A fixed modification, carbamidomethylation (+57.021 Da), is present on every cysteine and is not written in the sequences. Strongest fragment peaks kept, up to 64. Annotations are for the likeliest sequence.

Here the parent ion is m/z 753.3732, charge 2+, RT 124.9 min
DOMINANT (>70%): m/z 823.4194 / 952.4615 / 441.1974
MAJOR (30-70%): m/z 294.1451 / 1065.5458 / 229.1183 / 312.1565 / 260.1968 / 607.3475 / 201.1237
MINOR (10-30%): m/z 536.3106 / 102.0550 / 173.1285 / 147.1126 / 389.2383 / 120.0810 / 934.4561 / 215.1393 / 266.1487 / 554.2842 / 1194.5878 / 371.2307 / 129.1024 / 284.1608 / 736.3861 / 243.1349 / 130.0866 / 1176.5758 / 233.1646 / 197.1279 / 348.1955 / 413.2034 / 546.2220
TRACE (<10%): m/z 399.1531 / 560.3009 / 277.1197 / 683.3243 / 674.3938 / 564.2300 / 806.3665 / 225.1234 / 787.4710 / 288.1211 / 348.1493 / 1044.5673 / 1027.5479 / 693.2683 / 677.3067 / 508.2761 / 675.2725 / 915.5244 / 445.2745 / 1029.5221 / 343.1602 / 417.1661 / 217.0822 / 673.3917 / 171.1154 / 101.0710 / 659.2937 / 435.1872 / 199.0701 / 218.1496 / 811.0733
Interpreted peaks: y1 +K 147.1126, y2 +L 260.1968, y3 +E 389.2383, y4 +F 536.3106, y5 +A 607.3475, y6 +E 736.3861, y7 +S 823.4194, y8 +E 952.4615, y9 +L 1065.5458, y10 +E 1194.5878, b3 +(pyro)-ETV 312.1565, b4 +E 441.1974, b5 +L 554.2842, b6 +E 683.3243, y1-H2O 129.1024, y1-NH3 130.0866, y3-H2O 371.2307, y8-H2O 934.4561, y10-H2O 1176.5758, b3-H2O 294.1451, a3 284.1608, a4 413.2034, int(TV-CO) 173.1285, int(ES-H2O) 199.0701, int(TV) 201.1237, int(EL-CO) 215.1393, int(ES) 217.0822, int(EL-H2O) 225.1234, int(VE) 229.1183, int(EL) 243.1349, int(FE) 277.1197, int(SEA) 288.1211, int(SEAF) 435.1872, immonium E 102.0550, immonium F 120.0810
Candidate: (pyro)-ETVELESEAFELK, 75%
Measured neutral mass: 1504.732 Da

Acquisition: Sample: Saccharomyces cerevisiae. Sample conditions: material: mitochondria. Proteolytic enzyme: trypsin. Instrument used: Orbitrap Exploris 480.